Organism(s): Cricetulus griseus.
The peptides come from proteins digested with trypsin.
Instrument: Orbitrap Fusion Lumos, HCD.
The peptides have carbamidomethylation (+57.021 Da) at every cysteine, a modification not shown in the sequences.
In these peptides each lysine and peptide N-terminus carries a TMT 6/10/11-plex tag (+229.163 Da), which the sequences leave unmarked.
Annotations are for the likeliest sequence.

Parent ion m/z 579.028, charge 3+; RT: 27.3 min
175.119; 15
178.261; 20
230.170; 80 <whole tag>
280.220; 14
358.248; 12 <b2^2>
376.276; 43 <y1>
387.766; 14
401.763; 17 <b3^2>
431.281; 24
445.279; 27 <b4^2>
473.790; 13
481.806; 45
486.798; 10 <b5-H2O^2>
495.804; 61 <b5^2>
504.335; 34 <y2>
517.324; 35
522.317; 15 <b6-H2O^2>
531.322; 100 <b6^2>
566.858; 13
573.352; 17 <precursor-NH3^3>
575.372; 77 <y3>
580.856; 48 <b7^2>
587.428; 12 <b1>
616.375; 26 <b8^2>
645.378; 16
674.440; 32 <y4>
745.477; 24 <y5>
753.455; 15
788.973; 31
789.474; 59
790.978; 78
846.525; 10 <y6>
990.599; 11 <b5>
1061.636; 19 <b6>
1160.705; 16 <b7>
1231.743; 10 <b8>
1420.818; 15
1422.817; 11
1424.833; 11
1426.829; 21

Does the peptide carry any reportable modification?
No reportable modification.

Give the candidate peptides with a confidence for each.
#1 KQSSTAVAQK [0.99]